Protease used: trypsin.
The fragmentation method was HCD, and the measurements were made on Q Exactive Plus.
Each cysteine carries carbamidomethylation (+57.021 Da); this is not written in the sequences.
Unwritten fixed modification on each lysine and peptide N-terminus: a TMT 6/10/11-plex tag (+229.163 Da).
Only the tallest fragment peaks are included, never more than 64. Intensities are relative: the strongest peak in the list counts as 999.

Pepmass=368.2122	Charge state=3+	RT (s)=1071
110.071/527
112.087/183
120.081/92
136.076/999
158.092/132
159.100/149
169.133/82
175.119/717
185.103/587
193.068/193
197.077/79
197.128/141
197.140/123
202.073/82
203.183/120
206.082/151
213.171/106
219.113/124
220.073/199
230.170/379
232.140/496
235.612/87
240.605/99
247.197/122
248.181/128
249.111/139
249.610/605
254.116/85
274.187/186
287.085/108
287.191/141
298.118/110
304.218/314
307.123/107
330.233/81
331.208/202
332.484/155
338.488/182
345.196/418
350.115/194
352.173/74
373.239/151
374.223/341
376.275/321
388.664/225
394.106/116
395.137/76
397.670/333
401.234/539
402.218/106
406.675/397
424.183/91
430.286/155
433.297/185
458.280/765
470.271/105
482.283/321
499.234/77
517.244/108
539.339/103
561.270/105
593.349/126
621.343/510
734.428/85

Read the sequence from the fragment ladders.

With a charge of 3+, the precursor at m/z 368.2122 amounts to 1101.615 Da as a neutral molecule.

y fragments, read from the C-terminus, starting with one water and one proton (19.018):
y1 175.119: +156.101 = R
y2 232.140: +57.021 = G
y4 482.283: +250.143 = possibly H + L/I
Spacing between the final y ion and MH+: 620.34 = a gap (residues unknown)

b-ion ladder, read starting at the N-terminus, from a single proton (1.007):
b1 345.196: +344.189 = D with the terminal +229.16
b2 458.280: +113.084 = L/I
b3 621.343: +163.063 = Y
b4 734.428: +113.085 = L/I
From the end of the b ladder to the whole peptide (MH+, less water): 350.18 = a gap (residues unknown)

Given the precursor mass, the b ion at 734.428 and the y ion at 232.140 break bonds that are 137.06 apart: H

We match the spectrum to DLYLHGR, calculated mass 1101.613 Da. Caveat: nothing in these steps tells L from I.

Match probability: 99%
Annotated peaks: imm. Y (136.076) | b2 (458.280) | y1 (175.119) | y3^2 (185.103) | imm. H (110.071) | b3 (621.343) | y2 (232.140) | b1 (345.196) | intact tag (230.170) | y4 (482.283) | imm. R-NH3 (112.087) | a2 (430.286) | y1-NH3 (158.092) | a3 (593.349) | b4 (734.428) | y3-NH3 (352.173)